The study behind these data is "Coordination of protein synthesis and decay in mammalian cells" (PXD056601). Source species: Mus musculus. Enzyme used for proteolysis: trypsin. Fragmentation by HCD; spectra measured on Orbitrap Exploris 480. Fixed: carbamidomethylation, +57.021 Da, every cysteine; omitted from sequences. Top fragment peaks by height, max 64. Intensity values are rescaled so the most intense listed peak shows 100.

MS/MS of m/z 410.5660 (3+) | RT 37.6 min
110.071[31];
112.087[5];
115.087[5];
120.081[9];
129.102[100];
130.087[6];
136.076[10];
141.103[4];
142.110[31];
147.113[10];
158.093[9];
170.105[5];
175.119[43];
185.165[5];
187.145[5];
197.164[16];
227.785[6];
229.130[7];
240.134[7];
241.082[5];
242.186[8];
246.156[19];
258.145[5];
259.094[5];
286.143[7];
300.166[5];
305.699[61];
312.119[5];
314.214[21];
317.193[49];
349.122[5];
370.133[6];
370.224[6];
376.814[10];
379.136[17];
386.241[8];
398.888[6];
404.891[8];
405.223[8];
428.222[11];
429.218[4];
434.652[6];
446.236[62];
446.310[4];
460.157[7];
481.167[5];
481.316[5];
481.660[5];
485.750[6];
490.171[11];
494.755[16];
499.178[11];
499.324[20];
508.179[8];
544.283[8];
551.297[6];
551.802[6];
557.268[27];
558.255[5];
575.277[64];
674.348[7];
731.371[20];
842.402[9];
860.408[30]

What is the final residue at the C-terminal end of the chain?
That is arginine (R).

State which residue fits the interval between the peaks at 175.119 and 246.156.
Between the peaks lies a gap of 71.037, matching alanine (A), for which the residue mass is 71.037.

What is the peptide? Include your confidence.
KIKEGVEEAAR
Chance of being right: 99%

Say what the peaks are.
y1 = 175.119, y2 = 246.156, y3 = 317.193, y4 = 446.236, y5 = 575.277, y6 = 674.348, y7 = 731.371, y8 = 860.408, y9^2 = 494.755, y10^2 = 551.297, b2 = 242.186, b4 = 499.324, y1-NH3 = 158.093, y2-NH3 = 229.130, y3-NH3 = 300.166, y4-H2O = 428.222, y5-H2O = 557.268, y5-NH3 = 558.255, y8-H2O = 842.402, y9-H2O^2 = 485.750, b4-H2O = 481.316, parent-NH3^3 = 404.891, KE-H2O internal = 240.134, EE-H2O internal = 241.082, KE internal = 258.145, EE internal = 259.094, immonium R-NH3 = 112.087, parent-NH3^3 M+1 = 405.223, y10^2 M+1 = 551.802